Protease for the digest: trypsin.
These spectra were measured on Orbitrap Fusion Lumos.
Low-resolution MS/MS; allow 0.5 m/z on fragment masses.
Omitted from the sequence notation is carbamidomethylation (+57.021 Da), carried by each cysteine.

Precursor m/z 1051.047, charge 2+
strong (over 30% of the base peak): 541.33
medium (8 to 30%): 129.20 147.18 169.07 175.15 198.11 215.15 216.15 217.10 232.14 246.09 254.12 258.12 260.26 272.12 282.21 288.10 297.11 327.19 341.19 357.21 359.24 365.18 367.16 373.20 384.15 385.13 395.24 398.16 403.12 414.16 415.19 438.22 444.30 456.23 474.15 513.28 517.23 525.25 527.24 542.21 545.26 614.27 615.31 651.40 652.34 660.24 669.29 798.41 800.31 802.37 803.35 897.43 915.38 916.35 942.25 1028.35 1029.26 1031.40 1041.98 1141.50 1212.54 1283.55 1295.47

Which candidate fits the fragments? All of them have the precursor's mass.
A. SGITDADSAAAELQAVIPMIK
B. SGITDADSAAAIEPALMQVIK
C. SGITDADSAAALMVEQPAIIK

C, that is, SGITDADSAAALMVEQPAIIK. Matched b and y ion counts: 10 for A, 12 for B and 17 for C.

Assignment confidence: high, 99%
Assigned peaks:
y1 147.18
b3 258.12
y2 260.26
b4-H2O 341.19
b4 359.24
y3 373.20
y4 444.30
b5-H2O 456.23
b5 474.15
a6 517.23
b6-H2O 527.24
y5 541.33
y5 13C 542.21
b6 545.26
y6-H2O 651.40
y6-NH3 652.34
b7 660.24
y6 669.29
y7 798.41
b9-H2O 800.31
y8 897.43
b11-H2O 942.25
y9 1028.35
y9 13C 1029.26
prec-H2O^2 1041.98
y10 1141.50
y11 1212.54
y12 1283.55